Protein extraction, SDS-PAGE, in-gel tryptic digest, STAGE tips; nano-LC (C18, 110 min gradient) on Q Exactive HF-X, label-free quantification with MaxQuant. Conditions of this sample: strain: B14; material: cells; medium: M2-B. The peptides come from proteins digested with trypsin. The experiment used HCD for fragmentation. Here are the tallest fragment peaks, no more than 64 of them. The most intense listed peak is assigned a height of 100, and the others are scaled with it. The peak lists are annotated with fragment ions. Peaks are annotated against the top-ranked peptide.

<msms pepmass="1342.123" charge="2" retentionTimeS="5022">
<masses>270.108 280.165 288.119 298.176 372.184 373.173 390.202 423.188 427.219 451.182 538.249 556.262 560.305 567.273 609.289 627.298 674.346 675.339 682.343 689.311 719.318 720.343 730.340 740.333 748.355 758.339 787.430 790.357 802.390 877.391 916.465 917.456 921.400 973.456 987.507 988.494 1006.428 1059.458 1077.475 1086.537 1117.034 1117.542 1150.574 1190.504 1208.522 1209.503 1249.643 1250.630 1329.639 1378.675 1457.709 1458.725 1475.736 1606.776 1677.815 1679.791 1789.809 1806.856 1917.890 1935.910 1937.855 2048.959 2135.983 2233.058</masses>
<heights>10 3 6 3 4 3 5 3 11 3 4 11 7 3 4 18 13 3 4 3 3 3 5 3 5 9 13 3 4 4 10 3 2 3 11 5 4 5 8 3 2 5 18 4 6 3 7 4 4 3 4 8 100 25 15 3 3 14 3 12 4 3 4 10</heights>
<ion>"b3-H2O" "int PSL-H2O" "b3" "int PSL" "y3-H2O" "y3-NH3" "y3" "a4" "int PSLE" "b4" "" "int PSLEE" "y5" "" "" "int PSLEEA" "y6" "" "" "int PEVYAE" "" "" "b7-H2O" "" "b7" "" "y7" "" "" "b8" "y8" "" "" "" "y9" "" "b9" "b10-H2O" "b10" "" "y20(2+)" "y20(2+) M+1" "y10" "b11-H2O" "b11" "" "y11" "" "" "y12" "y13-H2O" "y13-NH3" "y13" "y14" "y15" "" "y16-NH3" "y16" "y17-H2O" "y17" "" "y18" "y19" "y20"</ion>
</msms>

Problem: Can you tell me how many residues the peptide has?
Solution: Residues: 24.

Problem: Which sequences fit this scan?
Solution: ASEYPSLEEAMPEVYAELNGIQDK
Confidence: very high

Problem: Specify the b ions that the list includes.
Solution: b3, b4, b7, b8, b9, b10 and b11.